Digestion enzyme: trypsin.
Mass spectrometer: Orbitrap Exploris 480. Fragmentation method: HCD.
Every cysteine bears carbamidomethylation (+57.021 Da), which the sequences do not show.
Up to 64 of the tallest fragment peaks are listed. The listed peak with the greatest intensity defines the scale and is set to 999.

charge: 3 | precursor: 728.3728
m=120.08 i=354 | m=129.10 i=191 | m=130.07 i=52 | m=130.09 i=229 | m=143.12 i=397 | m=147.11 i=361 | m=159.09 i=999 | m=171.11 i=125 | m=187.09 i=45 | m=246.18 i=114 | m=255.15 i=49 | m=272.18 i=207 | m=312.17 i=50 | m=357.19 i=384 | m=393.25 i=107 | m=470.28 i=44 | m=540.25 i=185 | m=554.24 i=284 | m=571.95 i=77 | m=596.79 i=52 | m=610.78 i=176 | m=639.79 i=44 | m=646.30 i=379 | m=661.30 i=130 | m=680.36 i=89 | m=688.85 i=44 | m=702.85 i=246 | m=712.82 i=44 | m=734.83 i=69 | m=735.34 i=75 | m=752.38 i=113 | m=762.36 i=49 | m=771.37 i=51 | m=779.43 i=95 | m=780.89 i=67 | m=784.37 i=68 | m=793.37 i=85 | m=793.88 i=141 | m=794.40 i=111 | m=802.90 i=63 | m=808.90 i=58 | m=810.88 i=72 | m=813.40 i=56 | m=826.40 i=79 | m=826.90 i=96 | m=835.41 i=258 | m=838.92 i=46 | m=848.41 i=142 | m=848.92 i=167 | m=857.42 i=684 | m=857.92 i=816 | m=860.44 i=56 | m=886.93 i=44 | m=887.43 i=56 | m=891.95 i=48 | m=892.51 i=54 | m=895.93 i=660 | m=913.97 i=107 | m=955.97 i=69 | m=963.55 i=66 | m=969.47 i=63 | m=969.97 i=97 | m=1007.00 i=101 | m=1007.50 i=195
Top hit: AVWLPGSQTELAIVTADFVK + a calcium ion in place of two protons (+37.947 Da) (site open)
Confidence: 90%
Measured neutral mass: 2182.097 Da
Assigned peaks: 120.08 = F immonium | 129.10 = y1-H2O | 130.09 = y1-NH3 | 143.12 = a2 | 147.11 = y1 | 159.09 = W immonium | 171.11 = b2 | 246.18 = y2 | 357.19 = b3 | 393.25 = y3 | 470.28 = b4 | 680.36 = y6 | 779.43 = y7 | 808.90 = y15^2 | 848.41 = y16-H2O^2 | 848.92 = y16-H2O^2 isotope | 857.42 = y16^2 | 857.92 = y16^2 isotope | 892.51 = y8 | 913.97 = y17^2 | 963.55 = y9 | 1007.00 = y18^2 | 1007.50 = y18^2 isotope